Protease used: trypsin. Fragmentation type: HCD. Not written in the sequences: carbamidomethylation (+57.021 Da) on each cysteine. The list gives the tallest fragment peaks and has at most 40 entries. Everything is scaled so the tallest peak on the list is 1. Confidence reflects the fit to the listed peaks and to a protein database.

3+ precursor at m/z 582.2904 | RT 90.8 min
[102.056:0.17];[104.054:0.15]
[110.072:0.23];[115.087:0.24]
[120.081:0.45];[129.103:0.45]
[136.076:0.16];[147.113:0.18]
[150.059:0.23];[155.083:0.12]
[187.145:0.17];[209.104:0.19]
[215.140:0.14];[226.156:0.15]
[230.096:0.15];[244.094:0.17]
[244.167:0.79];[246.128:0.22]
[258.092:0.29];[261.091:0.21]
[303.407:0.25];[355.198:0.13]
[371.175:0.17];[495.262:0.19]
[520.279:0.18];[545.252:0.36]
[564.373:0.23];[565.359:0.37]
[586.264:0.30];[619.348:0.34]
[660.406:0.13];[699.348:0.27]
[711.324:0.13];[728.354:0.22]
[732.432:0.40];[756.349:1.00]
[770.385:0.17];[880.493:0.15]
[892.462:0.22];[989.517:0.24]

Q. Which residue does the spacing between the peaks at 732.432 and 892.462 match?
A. They sit 160.030 apart, and that matches cysteine (C) with carbamidomethylation (residue mass 160.031).

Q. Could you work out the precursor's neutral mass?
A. 1743.849 Da, found by subtracting 1.00728 from the m/z and multiplying the difference by 3.

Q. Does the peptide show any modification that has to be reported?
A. No, nothing to report.

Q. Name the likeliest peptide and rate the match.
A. CIRDPNPCIVFEPK
Certainty: 99%
Runners-up: none found

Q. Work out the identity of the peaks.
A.
102.056: Imm-E
120.081: Imm-F
129.103: y1-H2O
147.113: y1
226.156: y2-H2O
230.096: int. PC-CO
244.167: y2
246.128: a2
258.092: int. PC
355.198: y3-H2O
371.175: int. PCI
495.262: y8++
520.279: y4
545.252: b4
619.348: y5
728.354: a6
732.432: y6
756.349: b6
892.462: y7
989.517: y8

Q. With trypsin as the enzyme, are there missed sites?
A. Yes; the enzyme missed 1, after R3.

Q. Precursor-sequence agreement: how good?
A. +3.3 ppm, based on a calculated m/z of 582.2885.

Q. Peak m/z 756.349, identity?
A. At m/z 756.349 the ion is b6, which denotes the first 6 residues (CIRDPN), charge 1+.